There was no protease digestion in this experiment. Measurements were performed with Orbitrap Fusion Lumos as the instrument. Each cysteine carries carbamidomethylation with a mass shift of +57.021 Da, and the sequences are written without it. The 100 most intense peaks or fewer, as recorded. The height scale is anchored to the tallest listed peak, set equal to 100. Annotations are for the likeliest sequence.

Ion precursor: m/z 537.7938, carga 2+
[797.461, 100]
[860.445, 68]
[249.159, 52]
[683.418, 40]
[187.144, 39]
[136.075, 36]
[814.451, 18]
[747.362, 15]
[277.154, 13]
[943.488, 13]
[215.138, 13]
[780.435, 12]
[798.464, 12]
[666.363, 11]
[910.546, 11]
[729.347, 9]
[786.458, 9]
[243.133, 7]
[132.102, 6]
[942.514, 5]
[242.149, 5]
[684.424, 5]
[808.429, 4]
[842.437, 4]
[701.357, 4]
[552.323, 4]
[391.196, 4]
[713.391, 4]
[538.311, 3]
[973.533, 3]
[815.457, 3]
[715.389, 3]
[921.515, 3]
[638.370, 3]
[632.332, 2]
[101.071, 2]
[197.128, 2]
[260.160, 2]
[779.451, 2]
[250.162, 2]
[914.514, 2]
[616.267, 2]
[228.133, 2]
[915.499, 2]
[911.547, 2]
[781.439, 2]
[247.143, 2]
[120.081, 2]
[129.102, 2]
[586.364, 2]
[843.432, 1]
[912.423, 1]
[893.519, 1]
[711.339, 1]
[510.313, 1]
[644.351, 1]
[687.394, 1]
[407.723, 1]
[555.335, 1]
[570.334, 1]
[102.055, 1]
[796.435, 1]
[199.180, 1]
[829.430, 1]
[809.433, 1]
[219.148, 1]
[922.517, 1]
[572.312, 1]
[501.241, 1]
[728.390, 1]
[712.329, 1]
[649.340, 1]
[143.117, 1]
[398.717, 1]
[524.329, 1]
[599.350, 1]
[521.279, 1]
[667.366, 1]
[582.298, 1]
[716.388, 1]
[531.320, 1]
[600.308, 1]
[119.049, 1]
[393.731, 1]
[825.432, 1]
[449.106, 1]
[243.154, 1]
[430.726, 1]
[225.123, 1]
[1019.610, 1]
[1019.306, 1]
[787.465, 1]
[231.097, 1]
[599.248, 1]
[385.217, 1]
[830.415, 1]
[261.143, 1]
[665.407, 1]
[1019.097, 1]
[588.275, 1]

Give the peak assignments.
* 132.10 = y1+
* 261.14 = y2+
* 632.33 = y5+
* 747.36 = y6+
* 860.45 = y7+
* 430.73 = y7++
* 973.53 = y8+
* 215.14 = b2+
* 599.35 = b5+
* 713.39 = b6+
* 407.72 = b7++
* 943.49 = b8+
* 243.13 = y2-H2O+
* 729.35 = y6-H2O+
* 842.44 = y7-H2O+
* 197.13 = b2-H2O+
* 796.44 = b7-H2O+
* 398.72 = b7-H2O++
* 187.14 = a2+
* 385.22 = internal-LDR
* 501.24 = internal-RNTE
* 102.06 = immonium E

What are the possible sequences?
* TLLDRNTEL 99%

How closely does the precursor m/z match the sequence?
We calculate m/z 537.7931, so the error is +1.3 ppm.

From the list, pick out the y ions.
y1, y2, y5, y6, y7 and y8.

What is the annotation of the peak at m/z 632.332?
At m/z 632.332 the ion is y5+, which denotes the last 5 residues (RNTEL), charge 1+.